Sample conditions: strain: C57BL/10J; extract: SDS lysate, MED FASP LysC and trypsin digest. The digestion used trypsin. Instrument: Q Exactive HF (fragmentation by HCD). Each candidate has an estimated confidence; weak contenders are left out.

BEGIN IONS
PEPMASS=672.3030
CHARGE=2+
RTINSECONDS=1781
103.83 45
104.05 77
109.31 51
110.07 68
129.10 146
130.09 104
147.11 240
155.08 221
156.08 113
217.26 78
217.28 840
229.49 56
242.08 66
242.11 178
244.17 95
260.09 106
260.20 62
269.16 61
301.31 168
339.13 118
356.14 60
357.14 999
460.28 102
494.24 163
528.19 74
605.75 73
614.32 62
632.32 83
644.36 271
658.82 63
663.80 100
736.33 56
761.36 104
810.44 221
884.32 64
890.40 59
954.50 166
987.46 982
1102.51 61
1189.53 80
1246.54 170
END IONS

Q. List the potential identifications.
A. PGSDPEEGDEALK, probability 99%

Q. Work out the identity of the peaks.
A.
147.11: y1
260.20: y2
460.28: y4
632.32: y6
761.36: y7
890.40: y8
987.46: y9
494.24: y9++
1102.51: y10
1189.53: y11
1246.54: y12
155.08: b2
242.11: b3
357.14: b4
884.32: b9
129.10: y1-H2O
130.09: y1-NH3
614.32: y6-H2O
339.13: b4-H2O
242.08: int(GSD-H2O)
260.09: int(GSD)
356.14: int(PEE)

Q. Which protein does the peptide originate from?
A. Inositol 1,4,5-trisphosphate-gated calcium channel ITPR2 (Itpr2, Q9Z329), residues 2128 to 2140.

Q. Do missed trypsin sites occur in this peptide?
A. No missed sites.

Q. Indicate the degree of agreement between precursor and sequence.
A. m/z calculated: 672.3017. Resulting error: +1.9 ppm.

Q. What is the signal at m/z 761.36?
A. Peak at m/z 761.36, assigned y7: the last 7 residues (EGDEALK), charge 1+.